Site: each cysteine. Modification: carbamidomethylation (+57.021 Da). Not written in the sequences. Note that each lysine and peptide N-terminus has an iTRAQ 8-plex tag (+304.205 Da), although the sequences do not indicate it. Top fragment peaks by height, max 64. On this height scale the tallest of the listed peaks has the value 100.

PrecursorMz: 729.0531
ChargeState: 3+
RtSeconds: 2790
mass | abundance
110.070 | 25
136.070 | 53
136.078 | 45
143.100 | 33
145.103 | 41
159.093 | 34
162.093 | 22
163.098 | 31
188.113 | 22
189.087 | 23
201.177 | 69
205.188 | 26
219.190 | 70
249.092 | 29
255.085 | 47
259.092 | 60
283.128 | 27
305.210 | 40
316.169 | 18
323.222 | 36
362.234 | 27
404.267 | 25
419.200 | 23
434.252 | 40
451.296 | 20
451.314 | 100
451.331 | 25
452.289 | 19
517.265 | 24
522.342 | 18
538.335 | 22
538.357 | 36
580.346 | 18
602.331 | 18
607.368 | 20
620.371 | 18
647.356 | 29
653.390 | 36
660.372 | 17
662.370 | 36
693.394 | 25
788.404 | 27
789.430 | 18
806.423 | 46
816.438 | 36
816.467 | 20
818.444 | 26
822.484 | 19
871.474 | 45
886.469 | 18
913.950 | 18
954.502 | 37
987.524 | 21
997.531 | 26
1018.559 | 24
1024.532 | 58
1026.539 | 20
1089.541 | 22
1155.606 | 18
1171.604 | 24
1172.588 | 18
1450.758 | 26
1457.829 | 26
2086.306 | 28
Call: ELDGSFAFVVYDSK (99%)
Elemental formula: C87[13C]14H153N21[15N]2O30
Precursor error: -8.7 ppm
Share of listed intensity explained: 25%
Backbone bonds with an ion: 9 of 13
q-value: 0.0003
Precursor neutral mass: 2184.137 Da
Peak annotations: 451.314 y1 | 538.357 y2 | 653.390 y3 | 816.438 y4 | 434.252 b1 | 662.370 b3 | 806.423 b5 | 1024.532 b7 | 1171.604 b8 | 788.404 b5-H2O | 136.078 immonium Y

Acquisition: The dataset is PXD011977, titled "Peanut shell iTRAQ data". Sample origin: Arachis hypogaea. Conditions of this sample: run type: fraction series; material: shell; extract: high-pH reversed-phase peptide fraction; itraq channels: mixed treatment conditions. Proteins were proteolysed with trypsin. Instrument: TripleTOF 5600.